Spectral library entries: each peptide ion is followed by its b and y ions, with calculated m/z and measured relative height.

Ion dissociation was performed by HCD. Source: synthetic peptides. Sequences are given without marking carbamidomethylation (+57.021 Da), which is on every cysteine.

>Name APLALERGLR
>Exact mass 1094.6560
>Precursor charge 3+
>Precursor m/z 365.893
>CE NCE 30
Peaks
169.097;0.05 "b2"
175.119;0.08 "y1"
251.166;0.05 "y4²⁺"
282.181;0.03 "b3"
315.688;0.01 "y5²⁺"
345.224;0.03 "y3"
372.230;0.06 "y6²⁺"
407.748;0.67 "y7²⁺"
464.290;1.00 "y8²⁺"
512.817;0.26 "y9²⁺"
//

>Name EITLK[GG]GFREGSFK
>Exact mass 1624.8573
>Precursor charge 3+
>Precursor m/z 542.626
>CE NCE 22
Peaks
147.113;0.01 "y1"
243.134;0.08 "b2"
344.182;0.01 "b3"
362.193;0.01 "y6²⁺"
435.727;0.02 "y7²⁺"
464.238;0.25 "y8²⁺"
585.307;0.25 "y9²⁺"
641.849;0.19 "y10²⁺"
692.373;1.00 "y11²⁺"
699.404;0.01 "b5"
748.915;0.03 "y12²⁺"
756.425;0.02 "b6"
//

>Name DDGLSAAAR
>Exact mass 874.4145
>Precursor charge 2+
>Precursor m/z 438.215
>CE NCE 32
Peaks
175.119;0.16 "y1"
231.061;0.34 "b2"
246.156;0.03 "y2"
288.083;0.42 "b3"
317.193;0.09 "y3"
388.230;0.21 "y4"
475.262;1.00 "y5"
588.346;0.09 "y6"
645.368;0.32 "y7"
760.395;0.01 "y8"
//

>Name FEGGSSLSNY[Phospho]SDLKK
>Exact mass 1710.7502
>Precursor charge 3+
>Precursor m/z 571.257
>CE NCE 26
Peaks
147.113;0.03 "y1"
277.118;0.21 "b2"
388.292;0.01 "y3"
474.215;0.02 "y7²⁺"
517.731;0.07 "y8²⁺"
574.273;0.03 "y9²⁺"
590.351;0.03 "y5"
617.789;0.05 "y10²⁺"
661.305;0.04 "y11²⁺"
689.816;0.05 "y12²⁺"
718.327;1.00 "y13²⁺"
765.341;0.02 "b8"
782.848;0.16 "y14²⁺"
833.380;0.03 "y6"
947.423;0.04 "y7"
1034.455;0.11 "y8"
//

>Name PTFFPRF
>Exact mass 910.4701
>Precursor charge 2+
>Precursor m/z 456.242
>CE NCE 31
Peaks
166.086;0.07 "y1"
199.108;0.19 "b2"
419.240;0.28 "y3"
566.309;0.48 "y4"
713.377;0.85 "y5"
814.425;1.00 "y6"
//

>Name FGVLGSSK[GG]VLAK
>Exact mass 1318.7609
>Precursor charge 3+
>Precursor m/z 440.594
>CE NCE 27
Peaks
147.113;0.39 "y1"
205.097;0.62 "b2"
218.150;0.64 "y2"
304.166;0.53 "b3"
331.234;0.36 "y3"
336.724;0.06 "y5²⁺"
380.240;0.13 "y6²⁺"
417.250;0.07 "b4"
423.756;0.22 "y7²⁺"
430.302;0.43 "y4"
452.267;0.29 "y8²⁺"
474.271;0.04 "b5"
508.809;0.84 "y9²⁺"
558.343;0.27 "y10²⁺"
561.303;0.04 "b6"
586.854;0.28 "y11²⁺"
672.440;0.21 "y5"
759.472;0.29 "y6"
846.504;0.36 "y7"
890.473;0.06 "b8"
903.526;1.00 "y8"
989.541;0.09 "b9"
1016.610;0.21 "y9"
//